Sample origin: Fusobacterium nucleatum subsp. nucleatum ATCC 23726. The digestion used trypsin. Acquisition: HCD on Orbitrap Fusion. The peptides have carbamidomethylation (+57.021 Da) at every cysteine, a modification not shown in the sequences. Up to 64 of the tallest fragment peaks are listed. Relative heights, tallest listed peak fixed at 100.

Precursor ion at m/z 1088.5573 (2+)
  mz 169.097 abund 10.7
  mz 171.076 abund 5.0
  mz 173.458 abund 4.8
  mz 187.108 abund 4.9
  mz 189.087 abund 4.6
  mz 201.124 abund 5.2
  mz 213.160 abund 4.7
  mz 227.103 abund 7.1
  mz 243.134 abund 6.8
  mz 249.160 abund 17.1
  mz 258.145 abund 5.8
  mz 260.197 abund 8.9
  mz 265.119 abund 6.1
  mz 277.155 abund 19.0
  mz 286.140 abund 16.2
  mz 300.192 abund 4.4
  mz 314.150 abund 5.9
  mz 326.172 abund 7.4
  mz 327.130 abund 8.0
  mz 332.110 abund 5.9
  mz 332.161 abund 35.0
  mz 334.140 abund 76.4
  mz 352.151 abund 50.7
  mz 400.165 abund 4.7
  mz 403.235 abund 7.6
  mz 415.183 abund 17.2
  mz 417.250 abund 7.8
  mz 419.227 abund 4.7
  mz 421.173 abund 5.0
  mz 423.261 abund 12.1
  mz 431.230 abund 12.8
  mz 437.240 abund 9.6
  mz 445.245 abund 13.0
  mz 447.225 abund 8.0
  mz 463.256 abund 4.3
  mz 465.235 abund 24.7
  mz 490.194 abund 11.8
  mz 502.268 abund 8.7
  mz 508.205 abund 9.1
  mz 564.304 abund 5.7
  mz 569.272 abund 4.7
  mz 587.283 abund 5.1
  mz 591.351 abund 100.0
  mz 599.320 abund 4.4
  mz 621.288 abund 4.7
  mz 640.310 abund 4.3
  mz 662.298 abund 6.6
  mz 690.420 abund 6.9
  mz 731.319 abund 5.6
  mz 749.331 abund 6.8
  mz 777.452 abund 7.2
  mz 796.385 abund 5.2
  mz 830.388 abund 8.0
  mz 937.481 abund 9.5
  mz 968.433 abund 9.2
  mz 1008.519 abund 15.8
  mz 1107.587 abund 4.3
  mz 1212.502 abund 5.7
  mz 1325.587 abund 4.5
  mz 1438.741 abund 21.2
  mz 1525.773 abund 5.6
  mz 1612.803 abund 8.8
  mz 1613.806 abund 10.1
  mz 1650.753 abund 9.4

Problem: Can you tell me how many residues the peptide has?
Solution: Number of residues: 20.

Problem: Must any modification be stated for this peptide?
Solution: Nope.

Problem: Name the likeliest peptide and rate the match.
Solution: STYLVSSPSFVACSVPAYLK, 0.99

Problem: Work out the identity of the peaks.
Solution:
260.197 y2
423.261 y3
591.351 y5
690.420 y6
777.452 y7
937.481 y8
1008.519 y9
1107.587 y10
1438.741 y13
1525.773 y14
1612.803 y15
189.087 b2
352.151 b3
465.235 b4
564.304 b5
171.076 b2-H2O
334.140 b3-H2O
447.225 b4-H2O
437.240 a4
169.097 PA internal
187.108 VS internal
213.160 LV internal
249.160 YL-CO internal
265.119 TY internal
277.155 YL internal
300.192 LVS internal
314.150 PSF-H2O internal
332.161 PSF internal
431.230 PSFV internal
445.245 PAYL internal
463.256 YLVS internal
502.268 PSFVA internal
662.298 PSFVAC internal
1613.806 y15 iso1

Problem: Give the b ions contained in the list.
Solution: b2, b3, b4 and b5.

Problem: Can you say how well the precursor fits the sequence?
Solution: The calculated m/z comes out at 1088.5534, for an error of +3.6 ppm.

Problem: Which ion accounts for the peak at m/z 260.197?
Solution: At m/z 260.197: y2, corresponding to the last 2 residues (LK), charge 1+.

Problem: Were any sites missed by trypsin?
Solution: No missed cleavages.